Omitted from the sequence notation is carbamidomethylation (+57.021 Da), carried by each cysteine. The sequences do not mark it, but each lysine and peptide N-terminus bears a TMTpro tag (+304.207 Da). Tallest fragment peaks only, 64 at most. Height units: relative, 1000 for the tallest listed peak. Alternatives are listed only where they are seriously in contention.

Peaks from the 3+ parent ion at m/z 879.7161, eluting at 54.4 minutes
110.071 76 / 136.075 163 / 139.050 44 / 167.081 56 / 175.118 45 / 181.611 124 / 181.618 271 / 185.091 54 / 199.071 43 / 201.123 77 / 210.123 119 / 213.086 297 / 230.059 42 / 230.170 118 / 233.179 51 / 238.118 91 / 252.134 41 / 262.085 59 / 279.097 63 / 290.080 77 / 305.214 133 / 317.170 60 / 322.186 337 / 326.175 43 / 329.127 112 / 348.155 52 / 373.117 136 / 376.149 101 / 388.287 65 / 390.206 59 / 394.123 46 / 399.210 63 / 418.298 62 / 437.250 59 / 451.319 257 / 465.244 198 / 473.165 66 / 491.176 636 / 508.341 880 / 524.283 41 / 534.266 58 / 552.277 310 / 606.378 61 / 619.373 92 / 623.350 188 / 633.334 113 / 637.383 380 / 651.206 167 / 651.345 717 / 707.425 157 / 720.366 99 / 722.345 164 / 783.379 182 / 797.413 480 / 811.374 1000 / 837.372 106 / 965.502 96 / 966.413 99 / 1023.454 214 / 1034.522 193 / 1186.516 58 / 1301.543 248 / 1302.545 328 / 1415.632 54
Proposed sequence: CSVCPDYDLCS[Phospho]VCEGK, probability 99%
PTMs: phosphorylation on S11; Elemental formula: C93[13C]14H172N23[15N]4O39PS4; Precursor error: -0.5 ppm; Backbone bonds with an ion: 11 of 15; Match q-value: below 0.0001; Neutral mass: 2636.126 Da; Order taken from the database: P5-D6, L9-V12
Fragment matches: 136.075 (imm(Y)) | 185.091 (internal PD-28) | 213.086 (internal PD) | 262.085 (internal CE-28) | 279.097 (internal DY) | 290.080 (internal CE) | 305.214 (cleaved tag) | 373.117 (internal CPD) | 376.149 (internal PDY) | 390.206 (y4-18^2) | 394.123 (internal DYD) | 399.210 (y4^2) | 437.250 (a1) | 451.319 (y1) | 465.244 (b1) | 491.176 (internal PDYD) | 508.341 (y2) | 524.283 (a2) | 534.266 (b2-18) | 552.277 (b2) | 619.373 (y3-18) | 623.350 (a3) | 633.334 (b3-18) | 637.383 (y3) | 651.345 (b3) | 783.379 (a4) | 797.413 (y4) | 811.374 (b4) | 965.502 (y6-98) | 1023.454 (b6) | 1186.516 (b7) | 1301.543 (b8) | 1302.545 (b8 isotope)

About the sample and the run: Taxon: Homo sapiens. Sample details: strain: RPE1; material: cells; tmt mix: wild type and Cdh1 mutant, barasertib and untreated. Cleaved with trypsin. The mass spectrometer used was Orbitrap Eclipse, with HCD as the fragmentation method.